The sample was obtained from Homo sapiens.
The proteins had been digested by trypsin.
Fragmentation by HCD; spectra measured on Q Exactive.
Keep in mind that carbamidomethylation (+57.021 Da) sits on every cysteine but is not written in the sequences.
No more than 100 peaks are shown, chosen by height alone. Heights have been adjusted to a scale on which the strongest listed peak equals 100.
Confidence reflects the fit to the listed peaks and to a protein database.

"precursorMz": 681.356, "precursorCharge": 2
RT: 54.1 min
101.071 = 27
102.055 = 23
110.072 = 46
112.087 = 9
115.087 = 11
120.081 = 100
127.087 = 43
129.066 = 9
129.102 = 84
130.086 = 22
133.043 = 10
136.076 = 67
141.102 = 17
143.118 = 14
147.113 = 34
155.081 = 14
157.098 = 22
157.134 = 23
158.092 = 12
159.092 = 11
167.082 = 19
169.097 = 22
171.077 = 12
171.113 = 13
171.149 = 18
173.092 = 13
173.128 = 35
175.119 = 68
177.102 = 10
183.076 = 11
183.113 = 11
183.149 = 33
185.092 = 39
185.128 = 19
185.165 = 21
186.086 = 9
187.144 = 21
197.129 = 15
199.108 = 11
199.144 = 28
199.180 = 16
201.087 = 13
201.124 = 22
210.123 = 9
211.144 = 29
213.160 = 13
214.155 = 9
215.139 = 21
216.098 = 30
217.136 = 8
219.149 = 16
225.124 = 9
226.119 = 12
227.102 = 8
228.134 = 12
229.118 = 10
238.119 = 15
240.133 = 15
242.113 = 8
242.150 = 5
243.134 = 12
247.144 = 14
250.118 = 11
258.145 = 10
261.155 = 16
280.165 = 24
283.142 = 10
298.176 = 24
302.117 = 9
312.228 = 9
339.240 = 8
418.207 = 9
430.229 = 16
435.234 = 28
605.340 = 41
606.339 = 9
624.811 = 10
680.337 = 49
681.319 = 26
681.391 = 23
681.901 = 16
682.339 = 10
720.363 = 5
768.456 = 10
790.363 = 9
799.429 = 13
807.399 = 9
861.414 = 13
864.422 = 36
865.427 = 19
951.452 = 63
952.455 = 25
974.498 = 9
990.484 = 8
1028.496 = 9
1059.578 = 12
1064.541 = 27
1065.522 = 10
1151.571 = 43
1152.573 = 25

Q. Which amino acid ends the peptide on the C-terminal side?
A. Arginine, written R.

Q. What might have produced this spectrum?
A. LPSLSGSDGIPYR
Match confidence: 0.99

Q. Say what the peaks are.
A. 112.087 imm. R-NH3, 136.076 imm. Y, 158.092 y1-NH3, 175.119 y1, 183.149 a2, 211.144 b2, 240.133 int. LSG-H2O, 258.145 int. LSG, 280.165 b3-H2O, 298.176 b3, 418.207 y3-NH3, 435.234 y3, 605.340 y5, 606.339 y5 13C, 624.811 y12^2+, 720.363 y6, 790.363 y7-NH3, 807.399 y7, 864.422 y8, 865.427 y8 13C, 951.452 y9, 952.455 y9 13C, 1064.541 y10, 1151.571 y11, 1152.573 y11 13C

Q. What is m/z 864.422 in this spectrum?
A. The peak at m/z 864.422 is assigned to y8, which represents the last 8 residues (GSDGIPYR), charge 1+.

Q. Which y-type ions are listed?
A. y1, y3, y5, y6, y7, y8, y9, y10, y11 and y12.

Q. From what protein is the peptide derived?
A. Ephrin type-A receptor 1 (EPHA1, P21709), residues 904 to 916.

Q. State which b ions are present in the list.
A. b2 and b3.